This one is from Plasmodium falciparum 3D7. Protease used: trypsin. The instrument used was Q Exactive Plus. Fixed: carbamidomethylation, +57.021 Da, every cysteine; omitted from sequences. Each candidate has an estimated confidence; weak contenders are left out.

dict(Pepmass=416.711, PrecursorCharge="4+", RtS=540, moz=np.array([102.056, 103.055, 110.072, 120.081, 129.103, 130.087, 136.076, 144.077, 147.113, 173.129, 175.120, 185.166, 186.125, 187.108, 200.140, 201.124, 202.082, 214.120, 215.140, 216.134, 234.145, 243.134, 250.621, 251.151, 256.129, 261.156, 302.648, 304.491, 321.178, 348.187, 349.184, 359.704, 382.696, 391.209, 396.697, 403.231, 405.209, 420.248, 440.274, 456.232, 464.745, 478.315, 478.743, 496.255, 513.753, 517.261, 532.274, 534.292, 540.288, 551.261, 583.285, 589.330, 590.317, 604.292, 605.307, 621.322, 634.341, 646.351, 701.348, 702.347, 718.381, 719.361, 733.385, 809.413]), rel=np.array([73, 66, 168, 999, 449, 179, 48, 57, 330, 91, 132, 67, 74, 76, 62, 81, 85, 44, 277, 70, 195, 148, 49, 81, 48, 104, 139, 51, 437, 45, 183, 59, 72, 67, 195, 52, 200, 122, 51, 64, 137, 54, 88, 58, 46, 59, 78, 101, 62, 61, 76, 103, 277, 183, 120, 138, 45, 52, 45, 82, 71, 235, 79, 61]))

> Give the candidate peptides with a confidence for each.
KVIHGCNFSSNVSSK [0.99]

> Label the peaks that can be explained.
| m/z | ion |
|---|---|
| 110.072 | H immonium |
| 120.081 | F immonium |
| 129.103 | y1-H2O |
| 130.087 | y1-NH3 |
| 147.113 | y1 |
| 186.125 | internal NV-CO |
| 187.108 | internal VS |
| 202.082 | internal SN |
| 214.120 | internal NV |
| 216.134 | y2-H2O |
| 234.145 | y2 |
| 251.151 | internal IH |
| 302.648 | y6-NH3^2+ |
| 321.178 | y3 |
| 348.187 | b6^2+ |
| 396.697 | b7-NH3^2+ |
| 405.209 | b7^2+ |
| 420.248 | y4 |
| 478.315 | b4 |
| 478.743 | b8^2+ |
| 517.261 | y5-NH3 |
| 534.292 | y5 |
| 604.292 | y6-NH3 |
| 621.322 | y6 |
| 809.413 | b7 |

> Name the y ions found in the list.
y1, y2, y3, y4, y5 and y6.

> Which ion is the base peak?
m/z 120.081, ion F immonium, the immonium ion of phenylalanine.

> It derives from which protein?
Gametocyte surface protein P45/48 (PF45/48, Q8I6T1), residues 293 to 307.